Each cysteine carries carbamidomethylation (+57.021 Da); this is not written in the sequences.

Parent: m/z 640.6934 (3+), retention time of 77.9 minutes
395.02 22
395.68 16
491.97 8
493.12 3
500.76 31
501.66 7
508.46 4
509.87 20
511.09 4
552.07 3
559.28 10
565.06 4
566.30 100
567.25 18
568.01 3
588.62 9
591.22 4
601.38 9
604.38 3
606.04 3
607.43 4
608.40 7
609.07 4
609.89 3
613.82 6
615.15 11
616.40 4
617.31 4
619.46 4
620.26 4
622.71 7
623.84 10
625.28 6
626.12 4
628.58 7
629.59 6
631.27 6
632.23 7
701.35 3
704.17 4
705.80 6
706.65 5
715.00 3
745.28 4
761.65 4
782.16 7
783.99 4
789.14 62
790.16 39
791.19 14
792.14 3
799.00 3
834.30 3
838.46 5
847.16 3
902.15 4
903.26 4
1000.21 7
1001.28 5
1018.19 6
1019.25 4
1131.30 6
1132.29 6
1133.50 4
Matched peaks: [(395.02, "y7^2"), (491.97, "y4"), (493.12, "y4 isotope"), (500.76, "b11-H2O^2"), (509.87, "b11^2"), (566.30, "b12^2"), (615.15, "b13^2"), (704.17, "b7"), (789.14, "y7"), (790.16, "y7 isotope"), (902.15, "y8"), (1018.19, "b11"), (1019.25, "b11 isotope"), (1131.30, "b12"), (1132.29, "b12 isotope")]
Proposed peptide: YAVVSAIAATAIPSLVM[Oxidation]AR (strong, 90%)
PTMs: oxidation on M17
Elemental formula: C86H146N22O25S
Theoretical neutral mass: 1919.0550 Da
Precursor mass error: +1.7 ppm
Matched intensity: 54%
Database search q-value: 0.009
Observed mass: 1919.058 Da
Residues the ladder does not order: Y1-I7, A8-A11, S14-L15, V16-R19

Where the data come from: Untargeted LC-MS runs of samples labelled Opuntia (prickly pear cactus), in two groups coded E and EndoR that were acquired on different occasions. Peptides were produced with trypsin as the protease. Precursors were fragmented using CID. Fragment m/z values are accurate only to about 0.5.